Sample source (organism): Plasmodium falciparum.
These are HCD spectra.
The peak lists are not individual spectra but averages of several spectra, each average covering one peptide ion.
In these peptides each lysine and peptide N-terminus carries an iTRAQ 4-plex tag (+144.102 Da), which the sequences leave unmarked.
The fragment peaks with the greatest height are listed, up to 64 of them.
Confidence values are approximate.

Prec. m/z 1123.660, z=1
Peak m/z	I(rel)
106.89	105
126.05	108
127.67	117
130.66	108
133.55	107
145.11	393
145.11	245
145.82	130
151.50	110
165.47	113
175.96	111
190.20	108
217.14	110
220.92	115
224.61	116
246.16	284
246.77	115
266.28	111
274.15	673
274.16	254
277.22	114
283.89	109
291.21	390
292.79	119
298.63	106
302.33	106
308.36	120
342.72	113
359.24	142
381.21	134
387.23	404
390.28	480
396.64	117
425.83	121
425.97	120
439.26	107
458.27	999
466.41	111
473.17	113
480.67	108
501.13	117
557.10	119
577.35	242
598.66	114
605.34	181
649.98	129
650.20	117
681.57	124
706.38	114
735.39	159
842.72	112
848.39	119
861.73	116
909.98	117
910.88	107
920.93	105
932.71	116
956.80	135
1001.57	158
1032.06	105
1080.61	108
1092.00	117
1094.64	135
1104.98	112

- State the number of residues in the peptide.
  Number of residues: 7.

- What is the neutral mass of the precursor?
  Take the m/z, subtract 1.00728, multiply what remains by 1, and you get 1122.653 Da.

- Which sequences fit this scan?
  EIAFEVK (confidence 99%)

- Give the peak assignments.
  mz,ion
458.27,b3
274.15,b1
390.28,y2
387.23,b2
145.11,intact tag
291.21,y1
577.35,a4
605.34,b4
359.24,a2

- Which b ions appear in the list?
  b1, b2, b3 and b4.

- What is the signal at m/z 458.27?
  The peak at m/z 458.27 belongs to b3, i.e. the first 3 residues (EIA), charge 1+.

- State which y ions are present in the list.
  y1 and y2.